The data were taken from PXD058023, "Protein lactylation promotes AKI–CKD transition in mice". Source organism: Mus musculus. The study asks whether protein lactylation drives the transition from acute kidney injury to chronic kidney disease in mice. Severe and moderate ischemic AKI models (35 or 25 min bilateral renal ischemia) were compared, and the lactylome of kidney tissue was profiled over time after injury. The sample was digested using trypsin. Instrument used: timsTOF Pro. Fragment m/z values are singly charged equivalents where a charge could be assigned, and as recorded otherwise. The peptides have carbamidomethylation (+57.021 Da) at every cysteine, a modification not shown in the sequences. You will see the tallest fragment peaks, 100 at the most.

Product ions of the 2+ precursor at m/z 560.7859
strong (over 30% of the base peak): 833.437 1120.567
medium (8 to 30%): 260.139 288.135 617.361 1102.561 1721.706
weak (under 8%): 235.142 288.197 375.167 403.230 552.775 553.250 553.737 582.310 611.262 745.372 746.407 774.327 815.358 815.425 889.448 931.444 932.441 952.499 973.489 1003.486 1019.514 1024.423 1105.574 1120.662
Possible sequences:
1) TWSEK(+86.04)DLR (prob. 90%)
Elemental formula: C49H77N13O17 | Mass error: +1.1 ppm | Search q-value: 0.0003 | Observed mass: 1119.557 Da
Assignments:
ion	m/z
y6	833.437
prec	1120.567
a2	260.139
b2	288.135
y4	617.361
y5	746.407
y7	1019.514
y6-H2O	815.425
b6-H2O	815.358
b3	375.167
y3	403.230